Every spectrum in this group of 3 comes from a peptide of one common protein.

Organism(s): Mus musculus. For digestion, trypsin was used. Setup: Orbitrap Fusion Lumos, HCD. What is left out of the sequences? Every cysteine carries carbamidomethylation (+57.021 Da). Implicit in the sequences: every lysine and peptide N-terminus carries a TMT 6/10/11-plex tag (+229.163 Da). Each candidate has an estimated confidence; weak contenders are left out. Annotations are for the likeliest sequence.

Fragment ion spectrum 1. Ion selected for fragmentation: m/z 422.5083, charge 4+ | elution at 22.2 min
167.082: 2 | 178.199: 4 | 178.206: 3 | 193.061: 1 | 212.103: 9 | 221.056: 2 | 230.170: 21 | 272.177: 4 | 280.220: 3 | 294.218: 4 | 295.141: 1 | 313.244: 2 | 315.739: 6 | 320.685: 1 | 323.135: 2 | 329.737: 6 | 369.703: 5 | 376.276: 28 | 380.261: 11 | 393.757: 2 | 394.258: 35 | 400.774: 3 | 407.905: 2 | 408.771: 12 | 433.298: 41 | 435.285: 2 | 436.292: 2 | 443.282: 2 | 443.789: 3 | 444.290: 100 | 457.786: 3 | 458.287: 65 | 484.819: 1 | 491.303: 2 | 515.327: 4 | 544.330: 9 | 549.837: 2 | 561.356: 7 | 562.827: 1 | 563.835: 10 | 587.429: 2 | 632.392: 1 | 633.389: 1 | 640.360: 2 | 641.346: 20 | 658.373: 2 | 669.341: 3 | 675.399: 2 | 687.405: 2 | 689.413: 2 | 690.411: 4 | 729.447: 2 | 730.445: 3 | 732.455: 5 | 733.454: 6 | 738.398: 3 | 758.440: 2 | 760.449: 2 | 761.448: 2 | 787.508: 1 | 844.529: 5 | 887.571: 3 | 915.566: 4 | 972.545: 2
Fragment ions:
y1 +K	376.276
y2 +G	433.298
y3 +Q	561.356
y4 +N	675.399
b1 +K	587.429
b1++	294.218
b2++ +A	329.737
b3 +E	787.508
b3++	394.258
b4 +G	844.529
b5 +A	915.566
b5++	458.287
b7++ +PN	563.835
y3-NH3	544.330
y4-NH3	658.373
a5	887.571
internal PN	212.103
cleaved tag	230.170
Match: KAEGAPNQGK
Confidence in the match: confident
Other candidates: nothing close

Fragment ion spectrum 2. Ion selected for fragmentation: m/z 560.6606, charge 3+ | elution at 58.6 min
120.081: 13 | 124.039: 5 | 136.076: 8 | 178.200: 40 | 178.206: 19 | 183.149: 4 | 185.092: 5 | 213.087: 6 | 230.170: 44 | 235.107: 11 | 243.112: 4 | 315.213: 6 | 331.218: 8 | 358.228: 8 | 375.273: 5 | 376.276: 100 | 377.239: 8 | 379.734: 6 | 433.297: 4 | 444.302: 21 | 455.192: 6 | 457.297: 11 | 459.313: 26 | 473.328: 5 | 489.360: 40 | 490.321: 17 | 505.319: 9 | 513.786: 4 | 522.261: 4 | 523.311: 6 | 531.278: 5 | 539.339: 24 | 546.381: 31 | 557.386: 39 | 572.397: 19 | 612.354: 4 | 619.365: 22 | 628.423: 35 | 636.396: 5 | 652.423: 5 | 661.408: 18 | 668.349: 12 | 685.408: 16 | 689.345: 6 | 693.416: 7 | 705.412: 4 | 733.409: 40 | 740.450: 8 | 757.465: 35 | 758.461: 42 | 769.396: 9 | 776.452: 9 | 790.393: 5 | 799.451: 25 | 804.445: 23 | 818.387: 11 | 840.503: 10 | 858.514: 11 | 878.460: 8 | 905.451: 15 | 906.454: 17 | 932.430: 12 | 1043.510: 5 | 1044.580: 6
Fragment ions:
y1 +K	376.276
y2 +L	489.360
y3 +M(+15.99)	636.396
y4 +G	693.416
b1 +T	331.218
b2 +I	444.302
b3 +L	557.386
b4 +A	628.423
b5 +E	757.465
b6 +T	858.514
b8 +EG	1044.580
y3-CH4SO	572.397
y3-NH3	619.365
y5-CH4SO	758.461
y5-H2O	804.445
b6-H2O	840.503
cleaved tag	230.170
Match: TILAETEGM(+15.99)LK
Confidence in the match: confident
Other candidates: nothing close

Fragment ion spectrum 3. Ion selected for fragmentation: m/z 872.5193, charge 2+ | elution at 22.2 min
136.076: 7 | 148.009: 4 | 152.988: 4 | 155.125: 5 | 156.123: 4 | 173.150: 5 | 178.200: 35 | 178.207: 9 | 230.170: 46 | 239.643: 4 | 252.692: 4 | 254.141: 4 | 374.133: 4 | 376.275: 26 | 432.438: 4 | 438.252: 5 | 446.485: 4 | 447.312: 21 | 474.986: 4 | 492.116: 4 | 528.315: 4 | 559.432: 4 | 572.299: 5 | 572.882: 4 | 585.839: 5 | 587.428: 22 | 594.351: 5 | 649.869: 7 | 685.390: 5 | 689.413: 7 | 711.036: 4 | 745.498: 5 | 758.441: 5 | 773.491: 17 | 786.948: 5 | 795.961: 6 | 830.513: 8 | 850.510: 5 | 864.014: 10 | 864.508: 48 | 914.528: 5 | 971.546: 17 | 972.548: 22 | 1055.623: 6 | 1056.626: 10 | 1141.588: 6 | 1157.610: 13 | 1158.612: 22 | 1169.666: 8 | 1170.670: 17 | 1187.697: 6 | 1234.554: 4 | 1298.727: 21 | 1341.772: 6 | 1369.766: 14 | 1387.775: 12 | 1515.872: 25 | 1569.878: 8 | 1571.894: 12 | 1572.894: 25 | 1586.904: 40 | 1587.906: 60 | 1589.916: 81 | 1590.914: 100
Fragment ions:
y1 +K	376.275
y2 +A	447.312
y4 +NQ	689.413
y6 +PQ	914.528
y7 +G	971.546
y9 +GE	1157.610
b1 +K	587.428
b3 +GE	773.491
b4 +G	830.513
b6 +PQ	1055.623
b6++	528.315
b7 +N	1169.666
a1	559.432
a3	745.498
precursor-NH3++	864.014
cleaved tag	230.170
Match: KGEGPQNQAK
Confidence in the match: confident
Other candidates: nothing close

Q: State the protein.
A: Ribosome-binding protein 1 (Rrbp1, Q99PL5).